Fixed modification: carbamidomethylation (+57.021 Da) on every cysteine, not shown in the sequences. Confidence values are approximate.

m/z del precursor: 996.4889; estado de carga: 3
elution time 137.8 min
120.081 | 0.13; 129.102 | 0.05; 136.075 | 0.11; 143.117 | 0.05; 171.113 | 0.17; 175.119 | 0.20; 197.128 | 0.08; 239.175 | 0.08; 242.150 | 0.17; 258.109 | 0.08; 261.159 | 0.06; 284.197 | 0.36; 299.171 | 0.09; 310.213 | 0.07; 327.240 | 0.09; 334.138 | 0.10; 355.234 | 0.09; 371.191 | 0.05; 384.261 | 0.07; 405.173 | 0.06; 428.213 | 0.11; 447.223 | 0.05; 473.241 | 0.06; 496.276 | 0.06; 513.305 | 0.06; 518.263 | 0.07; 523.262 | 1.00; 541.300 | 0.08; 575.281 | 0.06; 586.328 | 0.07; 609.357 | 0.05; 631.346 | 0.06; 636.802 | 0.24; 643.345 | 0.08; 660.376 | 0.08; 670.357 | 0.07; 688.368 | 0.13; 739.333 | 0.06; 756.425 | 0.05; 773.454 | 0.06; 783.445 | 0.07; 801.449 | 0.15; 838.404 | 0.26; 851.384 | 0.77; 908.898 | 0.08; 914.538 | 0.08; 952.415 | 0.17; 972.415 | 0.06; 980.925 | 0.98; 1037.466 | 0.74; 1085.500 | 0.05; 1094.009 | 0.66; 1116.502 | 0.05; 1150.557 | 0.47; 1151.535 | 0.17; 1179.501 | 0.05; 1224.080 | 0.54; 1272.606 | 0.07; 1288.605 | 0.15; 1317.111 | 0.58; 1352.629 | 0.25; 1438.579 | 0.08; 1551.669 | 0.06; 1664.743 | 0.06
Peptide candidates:
1. LGLAGEFLLLGSDGWADRYDVTDGYQR (confidence 0.99)
Molecular formula: C134H199N35O43 | Bond coverage: 18 of 26 | From protein: Metabotropic glutamate receptor 5 (Grm5, Q3UVX5) | Residues: 292-318
Ion assignments: y1 at 175.119; y4 at 523.262; y6 at 739.333; y7 at 838.404; y9 at 1116.502; y10 at 1272.606; y10++ at 636.802; y14++ at 851.384; y15++ at 908.898; y16++ at 952.415; y17++ at 980.925; y18++ at 1037.466; y19++ at 1094.009; y20++ at 1150.557; y21++ at 1224.080; y22++ at 1288.605; y23++ at 1317.111; y24++ at 1352.629; b2 at 171.113; b3 at 284.197; b4 at 355.234; b6 at 541.300; b7 at 688.368; b8 at 801.449; b9 at 914.538; y17-NH3++ at 972.415; y19-NH3++ at 1085.500; b7-H2O at 670.357; b8-H2O at 783.445; a2 at 143.117; a4 at 327.240; a6 at 513.305; a7 at 660.376; a8 at 773.454; internal-GLA at 242.150; internal-AGE at 258.109; internal-FL at 261.159; internal-GLAG at 299.171; internal-GEF at 334.138; internal-LAGE at 371.191; internal-GEFL at 447.223; F immonium at 120.081; Y immonium at 136.075

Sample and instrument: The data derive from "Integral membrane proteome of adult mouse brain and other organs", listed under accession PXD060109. Organism(s): Mus musculus. Sample details: genotype: wild type; material: forebrain; extract: integral membrane fraction (carbonate-extracted); time: adult. Proteolysis: trypsin.